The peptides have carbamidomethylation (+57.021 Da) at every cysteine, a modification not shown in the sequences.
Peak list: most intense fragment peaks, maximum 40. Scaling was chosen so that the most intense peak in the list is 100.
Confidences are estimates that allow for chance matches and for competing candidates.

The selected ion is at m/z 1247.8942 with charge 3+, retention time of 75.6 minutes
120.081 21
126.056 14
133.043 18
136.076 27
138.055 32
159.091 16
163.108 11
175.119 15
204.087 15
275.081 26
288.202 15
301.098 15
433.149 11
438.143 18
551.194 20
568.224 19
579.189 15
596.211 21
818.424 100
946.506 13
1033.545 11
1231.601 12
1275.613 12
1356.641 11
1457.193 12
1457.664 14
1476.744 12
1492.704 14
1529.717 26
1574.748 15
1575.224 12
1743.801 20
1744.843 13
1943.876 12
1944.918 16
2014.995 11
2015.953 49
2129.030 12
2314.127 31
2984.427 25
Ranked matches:
1) GTCNYYANSYSFWLATVDVSDM(+15.99)FSKP(+15.99)QSETLK [very low, 35%]
Precursor neutral mass: 3740.661 Da
Fragment ions:
mz,ion
120.081,immonium F
133.043,immonium C(cam)
136.076,immonium Y
159.091,immonium W
275.081,CN internal
301.098,b3-H2O
433.149,b4
438.143,CNY internal
579.189,b5-NH3
596.211,b5
818.424,y7
946.506,y8
1033.545,y9
1529.717,y13
1743.801,y15
2014.995,y18
2314.127,y20

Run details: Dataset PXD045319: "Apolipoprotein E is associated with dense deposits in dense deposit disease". Taxonomy: Homo sapiens. The sample: material: laser-microdissected glomeruli (FFPE kidney biopsy). The digesting enzyme was trypsin.